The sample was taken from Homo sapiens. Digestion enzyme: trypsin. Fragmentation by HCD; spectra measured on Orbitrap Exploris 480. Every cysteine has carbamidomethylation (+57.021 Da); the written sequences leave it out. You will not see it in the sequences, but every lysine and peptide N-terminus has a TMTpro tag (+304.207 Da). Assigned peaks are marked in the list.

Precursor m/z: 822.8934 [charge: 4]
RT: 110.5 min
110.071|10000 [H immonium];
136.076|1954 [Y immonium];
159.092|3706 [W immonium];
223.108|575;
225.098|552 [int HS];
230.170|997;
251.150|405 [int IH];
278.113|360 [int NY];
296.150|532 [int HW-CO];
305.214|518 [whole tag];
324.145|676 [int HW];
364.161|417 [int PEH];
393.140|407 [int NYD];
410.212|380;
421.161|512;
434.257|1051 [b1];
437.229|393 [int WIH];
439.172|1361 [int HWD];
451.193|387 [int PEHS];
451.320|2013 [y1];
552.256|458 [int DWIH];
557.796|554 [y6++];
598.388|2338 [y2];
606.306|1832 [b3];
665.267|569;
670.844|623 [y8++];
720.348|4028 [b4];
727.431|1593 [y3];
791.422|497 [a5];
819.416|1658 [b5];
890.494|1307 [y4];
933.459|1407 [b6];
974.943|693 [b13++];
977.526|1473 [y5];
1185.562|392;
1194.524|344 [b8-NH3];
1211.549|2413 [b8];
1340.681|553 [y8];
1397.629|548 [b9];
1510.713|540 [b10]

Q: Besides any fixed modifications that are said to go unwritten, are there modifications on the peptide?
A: None.

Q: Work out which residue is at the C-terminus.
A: K = lysine.

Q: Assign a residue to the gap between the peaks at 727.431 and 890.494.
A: The spacing comes out at 163.063. That corresponds to tyrosine (Y), residue mass 163.063.

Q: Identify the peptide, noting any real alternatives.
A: EGDNVNYDWIHWDPEHSYEFK
Match probability: 99%
Competing matches: none found

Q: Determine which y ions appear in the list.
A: y1, y2, y3, y4, y5, y6 and y8.

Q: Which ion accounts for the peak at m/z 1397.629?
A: The identity of the m/z 1397.629 peak is b9: the first 9 residues (EGDNVNYDW), charge 1+.